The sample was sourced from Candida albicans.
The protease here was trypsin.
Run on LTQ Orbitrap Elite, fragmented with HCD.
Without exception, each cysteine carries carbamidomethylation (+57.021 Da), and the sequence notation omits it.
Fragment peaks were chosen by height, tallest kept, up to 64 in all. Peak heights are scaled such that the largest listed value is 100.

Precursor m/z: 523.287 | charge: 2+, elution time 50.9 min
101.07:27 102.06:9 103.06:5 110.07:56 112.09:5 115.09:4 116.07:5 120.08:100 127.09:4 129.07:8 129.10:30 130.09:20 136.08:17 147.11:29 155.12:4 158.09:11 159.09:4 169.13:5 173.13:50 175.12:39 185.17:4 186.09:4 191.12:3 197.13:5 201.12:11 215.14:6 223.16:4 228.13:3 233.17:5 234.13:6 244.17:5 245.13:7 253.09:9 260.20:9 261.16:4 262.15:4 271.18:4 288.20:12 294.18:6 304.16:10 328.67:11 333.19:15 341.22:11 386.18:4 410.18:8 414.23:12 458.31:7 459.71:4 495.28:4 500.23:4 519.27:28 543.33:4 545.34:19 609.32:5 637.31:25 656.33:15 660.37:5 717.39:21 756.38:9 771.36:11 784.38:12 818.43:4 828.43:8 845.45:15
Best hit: SLQGDSGLIR
Confidence: 99%
Alternative assignments: none close
Mods: none
Monoisotopic mass: 1044.5564 Da
Matched intensity: 30%
Bonds covered: 7 of 9
Protein match: P-type Na(+) transporter (ENA21, Q5A5B0)
Protein positions: 167-176
Taxon: Candida albicans
Annotated peaks: 175.12 (y1) | 288.20 (y2) | 458.31 (y4) | 545.34 (y5) | 660.37 (y6) | 717.39 (y7) | 845.45 (y8) | 201.12 (b2) | 158.09 (y1-NH3) | 271.18 (y2-NH3) | 828.43 (y8-NH3) | 414.23 (y8-H2O²⁺) | 173.13 (a2) | 101.07 (imm(Q)) | 112.09 (imm(R-NH3))
Further peaks fit a co-eluting peptide: GAFDHWASR [z=2] - 129.07 (b2) | 262.15 (y2) | 333.19 (y3) | 519.27 (y4) | 656.33 (y5) | 771.36 (y6)